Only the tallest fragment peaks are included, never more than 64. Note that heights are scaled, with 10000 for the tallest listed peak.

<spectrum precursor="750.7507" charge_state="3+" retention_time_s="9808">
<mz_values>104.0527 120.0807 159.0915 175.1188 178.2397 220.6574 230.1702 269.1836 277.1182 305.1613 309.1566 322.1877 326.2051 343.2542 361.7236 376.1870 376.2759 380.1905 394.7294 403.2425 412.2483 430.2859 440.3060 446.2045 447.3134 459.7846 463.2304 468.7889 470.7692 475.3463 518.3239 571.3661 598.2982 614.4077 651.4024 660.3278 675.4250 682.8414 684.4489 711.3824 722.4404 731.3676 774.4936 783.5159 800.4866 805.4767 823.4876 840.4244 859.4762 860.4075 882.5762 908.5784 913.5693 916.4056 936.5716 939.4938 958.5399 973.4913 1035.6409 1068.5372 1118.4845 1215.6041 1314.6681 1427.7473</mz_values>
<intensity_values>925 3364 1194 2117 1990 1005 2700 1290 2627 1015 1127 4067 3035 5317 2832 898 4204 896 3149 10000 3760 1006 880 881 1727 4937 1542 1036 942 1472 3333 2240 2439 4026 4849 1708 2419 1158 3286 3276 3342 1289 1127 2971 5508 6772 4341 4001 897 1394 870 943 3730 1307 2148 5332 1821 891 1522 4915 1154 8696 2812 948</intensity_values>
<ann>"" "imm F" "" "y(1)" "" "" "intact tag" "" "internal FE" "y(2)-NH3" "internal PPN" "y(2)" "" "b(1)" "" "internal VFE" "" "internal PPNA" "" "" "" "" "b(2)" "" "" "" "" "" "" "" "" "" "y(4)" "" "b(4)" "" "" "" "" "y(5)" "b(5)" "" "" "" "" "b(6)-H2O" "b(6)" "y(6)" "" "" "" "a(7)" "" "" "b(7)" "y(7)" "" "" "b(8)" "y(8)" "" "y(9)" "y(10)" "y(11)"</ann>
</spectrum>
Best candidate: [+229.1629]-IPPNATLVFEVELFEFR (prob. 0.99)
Modified residues: a TMT 6/10/11-plex tag on the N-terminus; Chemical formula: C105[13C]4H165N22[15N]O28; Error: +0.2 ppm; Bond coverage: 14 of 16; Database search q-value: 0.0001; Precursor neutral mass: 2249.230 Da; Order taken from the database: P3-N4, F14-E15

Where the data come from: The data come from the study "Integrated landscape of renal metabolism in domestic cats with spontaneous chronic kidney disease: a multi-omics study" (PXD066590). Derived from Felis catus. The sample: material: kidney medulla. Proteins were subjected to digestion with trypsin. Mass spectrometer: Orbitrap Fusion Lumos.